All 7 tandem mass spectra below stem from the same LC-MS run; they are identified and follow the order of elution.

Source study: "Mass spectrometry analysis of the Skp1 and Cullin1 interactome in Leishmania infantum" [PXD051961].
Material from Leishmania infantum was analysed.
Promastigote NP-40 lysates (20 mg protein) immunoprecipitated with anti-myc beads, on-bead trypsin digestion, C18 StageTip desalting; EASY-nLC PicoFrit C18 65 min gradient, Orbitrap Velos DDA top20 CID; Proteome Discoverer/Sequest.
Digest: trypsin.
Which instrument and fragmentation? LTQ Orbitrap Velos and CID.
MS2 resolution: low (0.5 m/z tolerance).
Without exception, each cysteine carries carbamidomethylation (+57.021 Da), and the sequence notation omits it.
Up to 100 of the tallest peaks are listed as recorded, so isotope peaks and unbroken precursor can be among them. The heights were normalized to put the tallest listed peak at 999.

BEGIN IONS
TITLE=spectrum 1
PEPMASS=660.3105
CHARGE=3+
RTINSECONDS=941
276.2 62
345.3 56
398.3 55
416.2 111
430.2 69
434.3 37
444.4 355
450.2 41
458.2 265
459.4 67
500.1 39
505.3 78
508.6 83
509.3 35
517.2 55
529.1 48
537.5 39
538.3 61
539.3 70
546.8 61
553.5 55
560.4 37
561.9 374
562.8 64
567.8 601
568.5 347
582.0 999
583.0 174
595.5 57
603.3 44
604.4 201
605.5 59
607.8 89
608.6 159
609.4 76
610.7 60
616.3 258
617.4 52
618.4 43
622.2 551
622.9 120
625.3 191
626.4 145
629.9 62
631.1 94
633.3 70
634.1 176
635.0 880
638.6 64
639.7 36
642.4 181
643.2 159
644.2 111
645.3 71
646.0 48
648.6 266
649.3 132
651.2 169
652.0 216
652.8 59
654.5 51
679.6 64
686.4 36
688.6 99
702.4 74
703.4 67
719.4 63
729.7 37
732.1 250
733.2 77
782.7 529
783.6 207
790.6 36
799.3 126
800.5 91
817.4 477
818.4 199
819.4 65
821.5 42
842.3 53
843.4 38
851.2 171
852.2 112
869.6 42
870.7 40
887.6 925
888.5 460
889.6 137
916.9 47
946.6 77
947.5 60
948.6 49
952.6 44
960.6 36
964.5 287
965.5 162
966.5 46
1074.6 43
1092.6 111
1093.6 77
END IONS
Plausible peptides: {"DYHTGQDFKPADVGATEK": "99%"}
Modified residues: none
Formula: C86H127N23O31
Precursor error: +1.4 ppm
Share of listed intensity explained: 48%
Order not fixed by the main ion series: D1-Y2, G5-D7, P10-A11, G14-T16, E17-K18
What each peak is: 276.2 (y2), 505.3 (y5), 604.4 (y6), 719.4 (y7), 887.6 (y9), 444.4 (y9++), 508.6 (y10++), 582.0 (y11++), 732.1 (y14++), 782.7 (y15++), 851.2 (y16++), 567.8 (y16+++), 416.2 (b3), 517.2 (b4), 817.4 (b7), 964.5 (b8), 1092.6 (b9), 688.6 (b12++), 799.3 (b7-H2O), 622.2 (y17+++ or b11-H2O++), 605.5 (y6 isotope), 818.4 (b7 isotope), 888.5 (y9 isotope), 965.5 (b8 isotope), 1093.6 (b9 isotope)

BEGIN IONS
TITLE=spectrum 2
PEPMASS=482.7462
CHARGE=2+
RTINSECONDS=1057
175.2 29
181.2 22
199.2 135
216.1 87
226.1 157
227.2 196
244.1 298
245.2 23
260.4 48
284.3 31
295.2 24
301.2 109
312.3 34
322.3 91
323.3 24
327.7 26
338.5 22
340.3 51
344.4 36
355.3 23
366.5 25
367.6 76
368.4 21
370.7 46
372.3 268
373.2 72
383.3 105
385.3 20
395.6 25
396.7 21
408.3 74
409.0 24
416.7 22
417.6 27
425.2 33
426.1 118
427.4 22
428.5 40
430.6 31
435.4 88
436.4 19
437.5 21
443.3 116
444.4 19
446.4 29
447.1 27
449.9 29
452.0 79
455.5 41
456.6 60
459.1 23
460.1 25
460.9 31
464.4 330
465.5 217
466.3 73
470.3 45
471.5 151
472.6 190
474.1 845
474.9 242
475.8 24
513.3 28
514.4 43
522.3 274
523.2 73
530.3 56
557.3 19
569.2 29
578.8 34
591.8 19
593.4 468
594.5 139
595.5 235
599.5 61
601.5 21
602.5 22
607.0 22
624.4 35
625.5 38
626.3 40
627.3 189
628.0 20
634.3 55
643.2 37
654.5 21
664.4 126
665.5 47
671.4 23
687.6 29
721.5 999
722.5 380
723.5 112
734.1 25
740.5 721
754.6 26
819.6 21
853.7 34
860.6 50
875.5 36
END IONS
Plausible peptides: {"NEGAASLFR": "99%"}
Modified residues: none
Formula: C41H65N13O14
Precursor error: +0.5 ppm
Share of listed intensity explained: 52%
Order not fixed by the main ion series: N1-E2
What each peak is: 175.2 (y1), 322.3 (y2), 435.4 (y3), 522.3 (y4), 593.4 (y5), 664.4 (y6), 721.5 (y7), 244.1 (b2), 301.2 (b3), 372.3 (b4), 443.3 (b5), 530.3 (b6), 226.1 (b2-H2O), 227.2 (b2-NH3), 513.3 (b6-NH3), 626.3 (b7-NH3), 216.1 (a2), 426.1 (y8++ or b5-NH3), 474.1 (precursor-H2O++), 373.2 (b4 isotope), 436.4 (y3 isotope), 444.4 (b5 isotope), 523.2 (y4 isotope), 594.5 (y5 isotope), 665.5 (y6 isotope), 722.5 (y7 isotope)

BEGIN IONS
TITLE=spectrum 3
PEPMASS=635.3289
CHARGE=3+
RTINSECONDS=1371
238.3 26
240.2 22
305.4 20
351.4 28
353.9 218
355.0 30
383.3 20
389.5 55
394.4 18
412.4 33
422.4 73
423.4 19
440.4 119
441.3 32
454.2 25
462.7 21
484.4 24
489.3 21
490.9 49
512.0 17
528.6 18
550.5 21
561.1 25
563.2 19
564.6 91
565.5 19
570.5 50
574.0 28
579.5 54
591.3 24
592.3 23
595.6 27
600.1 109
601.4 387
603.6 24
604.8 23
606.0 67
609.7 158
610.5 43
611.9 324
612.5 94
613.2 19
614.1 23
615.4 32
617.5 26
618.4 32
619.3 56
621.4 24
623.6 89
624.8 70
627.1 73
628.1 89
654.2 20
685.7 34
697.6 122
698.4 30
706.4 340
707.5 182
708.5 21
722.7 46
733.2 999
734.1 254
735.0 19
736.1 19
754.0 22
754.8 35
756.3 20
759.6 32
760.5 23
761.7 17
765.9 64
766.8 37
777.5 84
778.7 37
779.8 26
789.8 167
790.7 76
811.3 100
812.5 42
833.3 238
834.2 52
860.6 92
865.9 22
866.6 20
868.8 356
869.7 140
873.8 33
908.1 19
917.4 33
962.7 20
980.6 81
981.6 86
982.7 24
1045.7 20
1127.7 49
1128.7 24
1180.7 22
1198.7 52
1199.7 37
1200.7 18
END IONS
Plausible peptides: {"APASLPVETGGFAPPAHER": "99%"}
Modified residues: none
Formula: C85H130N24O26
Precursor error: +3.2 ppm
Share of listed intensity explained: 52%
Order not fixed by the main ion series: P6-E8, P14-R19
What each peak is: 706.4 (y6), 353.9 (y6++), 777.5 (y7), 981.6 (y9), 570.5 (y11++), 733.2 (y14++), 789.8 (y15++), 833.3 (y16++), 868.8 (y17++), 611.9 (y18+++), 240.2 (b3), 440.4 (b5), 866.6 (b9), 980.6 (b11), 1127.7 (b12), 564.6 (b12++), 1198.7 (b13), 600.1 (b13++), 422.4 (b5-H2O), 618.4 (b7-H2O), 1180.7 (b13-H2O), 423.4 (b5-H2O isotope), 707.5 (y6 isotope), 982.7 (y9 isotope), 1128.7 (b12 isotope), 1199.7 (b13 isotope)

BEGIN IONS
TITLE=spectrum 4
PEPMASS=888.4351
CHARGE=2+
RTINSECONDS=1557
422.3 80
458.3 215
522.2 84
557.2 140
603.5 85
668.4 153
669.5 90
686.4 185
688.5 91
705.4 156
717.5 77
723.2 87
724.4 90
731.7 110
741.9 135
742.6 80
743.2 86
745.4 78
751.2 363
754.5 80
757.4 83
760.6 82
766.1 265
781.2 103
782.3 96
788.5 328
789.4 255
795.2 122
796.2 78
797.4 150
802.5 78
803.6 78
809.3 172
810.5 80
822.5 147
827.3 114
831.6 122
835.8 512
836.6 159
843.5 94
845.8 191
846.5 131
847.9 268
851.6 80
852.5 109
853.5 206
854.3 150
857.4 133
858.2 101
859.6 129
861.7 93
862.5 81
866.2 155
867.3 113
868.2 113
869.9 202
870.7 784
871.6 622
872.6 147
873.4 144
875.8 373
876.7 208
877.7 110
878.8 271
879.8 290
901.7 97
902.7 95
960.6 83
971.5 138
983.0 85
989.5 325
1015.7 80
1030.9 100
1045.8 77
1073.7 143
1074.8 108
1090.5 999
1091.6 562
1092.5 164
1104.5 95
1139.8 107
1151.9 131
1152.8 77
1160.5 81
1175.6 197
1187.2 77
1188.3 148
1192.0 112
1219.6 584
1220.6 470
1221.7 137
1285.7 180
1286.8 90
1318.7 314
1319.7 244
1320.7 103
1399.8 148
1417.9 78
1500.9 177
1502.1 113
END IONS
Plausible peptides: {"FQTGGPDGDLGSNELLR": "90%"}
Modified residues: none
Formula: C75H118N22O28
Precursor error: +4.0 ppm
Share of listed intensity explained: 11%
Order not fixed by the main ion series: F1-Q2, P6-D7, G8-D9, G11-R17
What each peak is: 788.5 (y7), 901.7 (y8), 1073.7 (y10), 1285.7 (y12), 1399.8 (y14), 1500.9 (y15), 751.2 (y15++), 686.4 (b7-NH3), 1074.8 (y10 isotope), 1286.8 (y12 isotope), 1502.1 (y15 isotope)

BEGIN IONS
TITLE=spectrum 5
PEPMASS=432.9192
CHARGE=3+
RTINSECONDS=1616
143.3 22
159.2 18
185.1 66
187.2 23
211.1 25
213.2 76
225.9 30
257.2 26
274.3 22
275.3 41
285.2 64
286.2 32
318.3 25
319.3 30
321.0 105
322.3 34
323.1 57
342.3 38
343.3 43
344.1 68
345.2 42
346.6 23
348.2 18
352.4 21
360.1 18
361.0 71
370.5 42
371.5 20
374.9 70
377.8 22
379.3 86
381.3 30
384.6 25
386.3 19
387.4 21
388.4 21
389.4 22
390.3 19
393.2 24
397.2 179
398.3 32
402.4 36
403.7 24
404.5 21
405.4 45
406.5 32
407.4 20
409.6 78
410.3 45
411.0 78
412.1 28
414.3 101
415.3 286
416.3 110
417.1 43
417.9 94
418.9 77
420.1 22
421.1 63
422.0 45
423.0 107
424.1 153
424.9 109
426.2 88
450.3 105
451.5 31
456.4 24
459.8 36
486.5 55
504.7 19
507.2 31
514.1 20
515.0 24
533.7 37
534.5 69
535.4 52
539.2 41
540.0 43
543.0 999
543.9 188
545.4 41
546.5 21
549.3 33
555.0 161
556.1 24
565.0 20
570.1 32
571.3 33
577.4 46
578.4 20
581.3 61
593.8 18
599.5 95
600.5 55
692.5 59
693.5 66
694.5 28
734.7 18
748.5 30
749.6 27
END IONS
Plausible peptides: {"VLLDHGLVAGFR": "99%"}
Modified residues: none
Formula: C60H97N17O15
Precursor error: +0.6 ppm
Share of listed intensity explained: 32%
Order not fixed by the main ion series: L3-L7, F11-R12
What each peak is: 322.3 (y2), 379.3 (y3), 450.3 (y4), 549.3 (y5), 543.0 (y10++), 599.5 (y11++), 213.2 (b2), 748.5 (b7), 424.1 (b8++), 415.3 (b8-H2O++), 451.5 (y4 isotope)

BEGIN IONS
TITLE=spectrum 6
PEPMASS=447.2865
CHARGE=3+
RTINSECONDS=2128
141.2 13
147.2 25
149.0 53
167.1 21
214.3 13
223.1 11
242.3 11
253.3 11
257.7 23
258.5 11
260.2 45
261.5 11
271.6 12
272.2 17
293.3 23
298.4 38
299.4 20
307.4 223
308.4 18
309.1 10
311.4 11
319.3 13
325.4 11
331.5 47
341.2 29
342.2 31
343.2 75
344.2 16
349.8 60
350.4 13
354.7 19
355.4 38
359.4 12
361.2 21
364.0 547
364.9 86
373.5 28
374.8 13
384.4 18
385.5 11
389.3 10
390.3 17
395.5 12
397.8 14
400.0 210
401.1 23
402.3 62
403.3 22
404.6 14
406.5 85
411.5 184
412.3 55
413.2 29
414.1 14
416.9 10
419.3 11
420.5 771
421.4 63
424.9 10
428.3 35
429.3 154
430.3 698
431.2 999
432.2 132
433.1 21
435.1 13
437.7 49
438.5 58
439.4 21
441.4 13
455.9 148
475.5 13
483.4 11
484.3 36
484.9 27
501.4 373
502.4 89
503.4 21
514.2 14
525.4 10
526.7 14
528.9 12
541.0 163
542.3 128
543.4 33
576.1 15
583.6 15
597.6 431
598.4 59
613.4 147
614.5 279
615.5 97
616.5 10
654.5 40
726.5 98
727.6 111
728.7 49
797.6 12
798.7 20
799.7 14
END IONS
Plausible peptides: {"RQSGIALLAGLIK": "99%"}
Modified residues: none
Formula: C60H110N18O16
Precursor error: +2.2 ppm
Share of listed intensity explained: 63%
Order not fixed by the main ion series: R1-G4, G10-L11
What each peak is: 147.2 (y1), 260.2 (y2), 430.3 (y4), 501.4 (y5), 614.5 (y6), 727.6 (y7), 400.0 (y8++), 429.3 (b4), 542.3 (b5), 613.4 (b6), 307.4 (b6++), 726.5 (b7), 420.5 (b8++), 455.9 (b9++), 541.0 (b11++), 597.6 (b12++), 411.5 (b8-H2O++), 364.0 (b7++ or y7++), 502.4 (y5 isotope), 543.4 (b5 isotope), 615.5 (y6 isotope), 728.7 (y7 isotope)

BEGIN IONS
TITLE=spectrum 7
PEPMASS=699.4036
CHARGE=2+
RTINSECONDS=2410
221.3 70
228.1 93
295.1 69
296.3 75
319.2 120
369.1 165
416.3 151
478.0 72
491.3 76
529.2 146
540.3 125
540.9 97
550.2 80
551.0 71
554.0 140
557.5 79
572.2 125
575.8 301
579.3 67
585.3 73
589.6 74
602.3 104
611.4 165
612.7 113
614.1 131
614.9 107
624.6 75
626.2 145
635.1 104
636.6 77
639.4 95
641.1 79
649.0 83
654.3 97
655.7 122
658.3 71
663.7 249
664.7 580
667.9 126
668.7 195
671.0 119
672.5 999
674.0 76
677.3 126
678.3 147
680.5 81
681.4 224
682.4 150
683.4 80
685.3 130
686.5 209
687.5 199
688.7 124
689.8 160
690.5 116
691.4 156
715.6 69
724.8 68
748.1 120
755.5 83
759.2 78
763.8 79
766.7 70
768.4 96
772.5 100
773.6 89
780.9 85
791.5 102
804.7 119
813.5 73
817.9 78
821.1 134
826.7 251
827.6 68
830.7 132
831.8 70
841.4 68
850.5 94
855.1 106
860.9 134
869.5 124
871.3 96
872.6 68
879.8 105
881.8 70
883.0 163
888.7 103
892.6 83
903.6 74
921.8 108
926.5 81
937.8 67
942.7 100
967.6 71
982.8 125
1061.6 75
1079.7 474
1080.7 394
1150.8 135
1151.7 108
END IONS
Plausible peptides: {"SCAPGVIAIILAGR": "90%"}
Modified residues: only the fixed ones
Formula: C61H108N18O17S
Precursor error: +4.7 ppm
Share of listed intensity explained: 20%
Order not fixed by the main ion series: S1-C2, G5-V6, A8-I9, I10-R14
What each peak is: 826.7 (y8), 982.8 (y10), 1079.7 (y11), 1150.8 (y12), 575.8 (y12++), 319.2 (b3), 572.2 (b6), 685.3 (b7), 869.5 (b9), 416.3 (y4 or b4), 690.5 (precursor-H2O++), 827.6 (y8 isotope), 1080.7 (y11 isotope), 1151.7 (y12 isotope)